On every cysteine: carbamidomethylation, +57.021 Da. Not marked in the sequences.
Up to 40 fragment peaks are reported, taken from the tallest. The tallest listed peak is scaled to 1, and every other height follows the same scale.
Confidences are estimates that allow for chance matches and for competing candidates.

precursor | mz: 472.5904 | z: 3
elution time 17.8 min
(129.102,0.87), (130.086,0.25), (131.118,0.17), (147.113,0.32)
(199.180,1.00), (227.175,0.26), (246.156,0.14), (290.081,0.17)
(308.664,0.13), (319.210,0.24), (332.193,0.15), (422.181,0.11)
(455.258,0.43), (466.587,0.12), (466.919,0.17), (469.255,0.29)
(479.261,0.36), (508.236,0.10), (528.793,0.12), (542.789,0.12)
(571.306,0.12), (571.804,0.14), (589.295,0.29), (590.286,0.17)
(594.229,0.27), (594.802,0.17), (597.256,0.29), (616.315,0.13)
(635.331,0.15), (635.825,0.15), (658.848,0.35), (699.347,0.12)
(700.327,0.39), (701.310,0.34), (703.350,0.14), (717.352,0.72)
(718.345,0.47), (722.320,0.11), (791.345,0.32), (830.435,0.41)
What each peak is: 147.113 (y1 +K), 332.193 (y3 +GQ), 479.261 (y4 +F), 616.315 (y5 +H), 308.664 (y5++), 703.350 (y6 +S), 594.802 (y10++), 658.848 (y11++ +K), 469.255 (b8++), 542.789 (b9++ +F), 635.331 (b11++ +GQ), 129.102 (y1-H2O), 130.086 (y1-NH3), 508.236 (y9-NH3++), 466.587 (precursor-H2O+++), 466.919 (precursor-NH3+++), 701.310 (int PTMSHF)
Sequence: VKRPTMSHFGQK 0.99
Elemental formula: C62H102N20O16S; Monoisotopic mass: 1414.7503 Da; Precursor mass error: -0.7 ppm; Intensity explained: 39%; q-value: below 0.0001; From protein: trypsin (cfi, A0A8C4H1E1); Species: Dicentrarchus labrax; Neutral mass: 1414.749 Da

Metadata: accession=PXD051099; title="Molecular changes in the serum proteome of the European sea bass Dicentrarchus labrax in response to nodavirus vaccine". Taxonomy: Dicentrarchus labrax. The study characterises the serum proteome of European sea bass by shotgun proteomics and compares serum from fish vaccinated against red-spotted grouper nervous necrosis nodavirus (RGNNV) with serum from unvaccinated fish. Enzymatic digestion was performed using trypsin. Measurements were performed with Orbitrap Exploris 480 as the instrument.